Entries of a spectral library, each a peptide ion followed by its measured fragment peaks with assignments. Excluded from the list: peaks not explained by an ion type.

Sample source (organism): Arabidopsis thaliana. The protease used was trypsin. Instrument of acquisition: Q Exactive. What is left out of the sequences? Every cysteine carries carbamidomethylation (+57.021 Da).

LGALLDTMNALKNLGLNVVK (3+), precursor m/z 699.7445
BEGIN PEAKS
327.240: 14% <y3-H2O>
707.416: 13% <y13^2>
757.934: 27% <y14^2>
806.940: 8% <y15-NH3^2>
815.455: 70% <y15^2>
856.528: 23% <y8>
871.995: 100% <y16^2>
928.539: 20% <y17^2>
984.621: 21% <y9>
992.568: 63% <y19^2>
1097.701: 12% <y10>
1168.737: 9% <y11>
END PEAKS
Assignment confidence: 0.99

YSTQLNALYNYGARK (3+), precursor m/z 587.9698
BEGIN PEAKS
431.270: 15% <y4>
594.337: 12% <y5>
633.328: 15% <y11-NH3^2>
641.844: 31% <y11^2>
697.367: 12% <y12-NH3^2>
708.379: 53% <y6>
756.393: 12% <y13^2>
778.369: 11% <b7>
799.915: 31% <y14^2>
854.416: 16% <y7-NH3>
871.446: 100% <y7>
984.535: 31% <y8>
1055.545: 17% <y9>
1169.599: 39% <y10>
END PEAKS
Assignment confidence: 0.99

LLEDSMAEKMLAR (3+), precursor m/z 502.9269
BEGIN PEAKS
409.733: 15% <y7^2>
518.769: 49% <y9^2>
576.285: 48% <y10^2>
618.377: 47% <y5>
640.797: 100% <y11^2>
697.340: 56% <y12^2>
747.415: 53% <y6>
818.457: 91% <y7>
END PEAKS
Assignment confidence: 0.99